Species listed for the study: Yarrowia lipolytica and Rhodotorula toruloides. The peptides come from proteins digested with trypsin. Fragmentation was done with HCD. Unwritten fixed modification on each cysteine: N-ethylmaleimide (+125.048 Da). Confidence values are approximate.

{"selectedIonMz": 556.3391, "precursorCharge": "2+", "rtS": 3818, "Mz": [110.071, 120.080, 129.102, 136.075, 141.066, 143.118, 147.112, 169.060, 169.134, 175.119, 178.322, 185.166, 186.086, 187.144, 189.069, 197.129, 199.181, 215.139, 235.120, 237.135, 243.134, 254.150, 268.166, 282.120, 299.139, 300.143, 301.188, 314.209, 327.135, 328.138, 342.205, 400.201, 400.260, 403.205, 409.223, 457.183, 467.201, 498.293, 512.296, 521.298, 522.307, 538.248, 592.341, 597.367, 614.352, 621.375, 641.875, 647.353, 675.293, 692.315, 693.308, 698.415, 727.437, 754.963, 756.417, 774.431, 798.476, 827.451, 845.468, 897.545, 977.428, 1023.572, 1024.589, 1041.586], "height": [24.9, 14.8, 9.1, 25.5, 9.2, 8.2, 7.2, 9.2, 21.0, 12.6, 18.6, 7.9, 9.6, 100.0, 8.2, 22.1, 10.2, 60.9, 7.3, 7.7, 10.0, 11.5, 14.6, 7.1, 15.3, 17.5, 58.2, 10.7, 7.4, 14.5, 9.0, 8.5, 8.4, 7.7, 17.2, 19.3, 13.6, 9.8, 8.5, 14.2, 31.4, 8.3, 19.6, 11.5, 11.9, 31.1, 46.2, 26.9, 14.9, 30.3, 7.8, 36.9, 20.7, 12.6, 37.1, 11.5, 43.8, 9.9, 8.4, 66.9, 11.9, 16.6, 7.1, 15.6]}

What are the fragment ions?
mz,ion
129.102,y1-18
147.112,y1
187.144,a2
197.129,b2-18
215.139,b2
254.150,internal-VPG
301.188,y3
314.209,b3
400.260,y4
614.352,y6
727.437,y7
798.476,y8
897.545,y9

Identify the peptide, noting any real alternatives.
TIVALDVVPGK
ID confidence: 0.99
Another precursor seems to contribute: ANSGHPGAPMGM[Oxidation]APVAHVLFSR, charge 4, m/z 555.77; its peaks: y1 175.119, b2 186.086, y3 409.223, b5 467.201, y4 522.307, y5 621.375, b8 692.315, b11 977.428